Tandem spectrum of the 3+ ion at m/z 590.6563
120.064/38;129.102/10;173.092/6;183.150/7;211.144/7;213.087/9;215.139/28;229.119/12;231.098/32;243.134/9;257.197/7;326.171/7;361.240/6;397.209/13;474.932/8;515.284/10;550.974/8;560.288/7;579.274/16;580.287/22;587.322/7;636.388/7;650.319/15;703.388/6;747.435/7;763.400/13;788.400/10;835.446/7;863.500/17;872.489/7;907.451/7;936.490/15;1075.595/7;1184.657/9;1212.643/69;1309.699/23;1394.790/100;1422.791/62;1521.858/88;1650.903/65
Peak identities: y1 = 120.064, b2^2+ = 129.102, int. PI-CO = 183.150, int. PI = 211.144, int. PD = 213.087, int. LE-CO = 215.139, int. VE = 229.119, y2-H2O = 231.098, int. LE = 243.134, b2 = 257.197, b5 = 636.388, b12-NH3^2+ = 703.388, b7 = 863.500, y8 = 907.451, b9 = 1075.595, a10 = 1184.657, b10 = 1212.643, b11 = 1309.699, a12 = 1394.790, b12 = 1422.791, b13 = 1521.858, b14 = 1650.903
Plausible peptides:
1) KKHLEINPDHPIVET | secure
Modified residues: none
Explained intensity: 77%
Protein's organism: Homo sapiens
Neutral mass: 1768.947 Da

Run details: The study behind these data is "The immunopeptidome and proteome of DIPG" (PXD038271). The sample is from Homo sapiens. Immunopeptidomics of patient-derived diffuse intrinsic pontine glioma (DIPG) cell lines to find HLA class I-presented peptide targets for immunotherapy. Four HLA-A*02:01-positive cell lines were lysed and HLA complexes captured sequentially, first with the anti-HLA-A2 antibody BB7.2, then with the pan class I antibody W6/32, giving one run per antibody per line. The samples were not digested with a protease.